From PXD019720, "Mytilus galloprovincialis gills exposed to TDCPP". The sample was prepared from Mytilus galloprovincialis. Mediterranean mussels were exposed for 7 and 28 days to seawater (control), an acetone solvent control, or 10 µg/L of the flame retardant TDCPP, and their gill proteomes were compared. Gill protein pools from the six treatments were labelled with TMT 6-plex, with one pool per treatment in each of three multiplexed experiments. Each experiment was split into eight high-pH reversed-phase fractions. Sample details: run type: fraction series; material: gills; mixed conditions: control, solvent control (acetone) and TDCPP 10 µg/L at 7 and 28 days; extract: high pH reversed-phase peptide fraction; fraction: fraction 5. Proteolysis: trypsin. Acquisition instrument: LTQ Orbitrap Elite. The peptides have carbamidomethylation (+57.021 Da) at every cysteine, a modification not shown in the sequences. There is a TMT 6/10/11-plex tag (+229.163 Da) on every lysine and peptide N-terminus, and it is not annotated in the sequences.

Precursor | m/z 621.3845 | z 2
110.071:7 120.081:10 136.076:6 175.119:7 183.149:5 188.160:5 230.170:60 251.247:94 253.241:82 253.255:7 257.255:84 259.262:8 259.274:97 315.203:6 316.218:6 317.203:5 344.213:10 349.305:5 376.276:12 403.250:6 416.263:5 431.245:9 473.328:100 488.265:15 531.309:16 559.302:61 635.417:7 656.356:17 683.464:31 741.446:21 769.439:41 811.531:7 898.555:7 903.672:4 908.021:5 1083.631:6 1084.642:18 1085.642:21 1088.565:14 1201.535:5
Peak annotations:
* 230.170 = cleaved tag
* 316.218 = a1
* 344.213 = b1
* 376.276 = y1
* 403.250 = a2
* 431.245 = b2
* 473.328 = y2
* 488.265 = b3
* 531.309 = a4
* 559.302 = b4
* 656.356 = b5
* 683.464 = y4
* 741.446 = a6
* 769.439 = b6
* 898.555 = y7
ID: NSGAPIPK - 99%
Calculated monoisotopic mass: 1240.7545 Da
Error: -0.1 ppm
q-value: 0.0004
Organism: Mytilus galloprovincialis
Measured neutral mass: 1240.754 Da